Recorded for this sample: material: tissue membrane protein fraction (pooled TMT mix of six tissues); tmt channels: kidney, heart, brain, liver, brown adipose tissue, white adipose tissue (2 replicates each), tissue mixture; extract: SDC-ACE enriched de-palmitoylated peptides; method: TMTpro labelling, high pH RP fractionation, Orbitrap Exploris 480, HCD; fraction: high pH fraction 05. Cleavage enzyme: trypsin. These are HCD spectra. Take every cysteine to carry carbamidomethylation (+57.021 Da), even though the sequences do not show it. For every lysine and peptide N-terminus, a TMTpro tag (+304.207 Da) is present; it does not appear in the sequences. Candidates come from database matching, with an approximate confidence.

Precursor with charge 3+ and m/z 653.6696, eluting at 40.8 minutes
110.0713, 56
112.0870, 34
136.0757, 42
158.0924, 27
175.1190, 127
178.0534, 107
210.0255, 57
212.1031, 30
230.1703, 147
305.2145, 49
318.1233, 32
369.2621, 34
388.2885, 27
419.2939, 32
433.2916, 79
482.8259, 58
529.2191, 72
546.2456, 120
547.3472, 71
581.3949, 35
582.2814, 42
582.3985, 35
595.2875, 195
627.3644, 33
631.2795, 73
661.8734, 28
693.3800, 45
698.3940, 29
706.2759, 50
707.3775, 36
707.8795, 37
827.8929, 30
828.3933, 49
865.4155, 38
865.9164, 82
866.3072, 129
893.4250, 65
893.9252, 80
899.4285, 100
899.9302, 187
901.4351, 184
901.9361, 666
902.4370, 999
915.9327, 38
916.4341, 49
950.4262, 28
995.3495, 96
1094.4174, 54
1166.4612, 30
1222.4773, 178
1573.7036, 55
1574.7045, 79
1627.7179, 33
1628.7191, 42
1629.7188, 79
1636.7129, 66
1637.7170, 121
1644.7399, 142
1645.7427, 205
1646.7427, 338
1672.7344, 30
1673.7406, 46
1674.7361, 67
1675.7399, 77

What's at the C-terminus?
Arginine, R.

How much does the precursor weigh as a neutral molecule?
With 1.00728 as the proton mass, (m/z − 1.00728) × 3 = 1957.987 Da.

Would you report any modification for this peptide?
No, none to report.

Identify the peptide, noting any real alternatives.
{"KGAVECCPNCR": "firm, 99%"}

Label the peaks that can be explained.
{"y10": 1222.4773, "y6": 866.3072, "y1": 175.1190, "y4": 546.2456, "y7": 995.3495, "b3++": 433.2916, "y4-NH3": 529.2191, "b5++": 547.3472, "b4++": 482.8259, "y8": 1094.4174, "y5": 706.2759, "tag ion": 305.2145, "b7++ 13C": 707.8795, "b7++": 707.3775, "immonium R-NH3": 112.0870, "b1++": 369.2621, "b6++": 627.3644, "y2-NH3": 318.1233, "y1-NH3": 158.0924}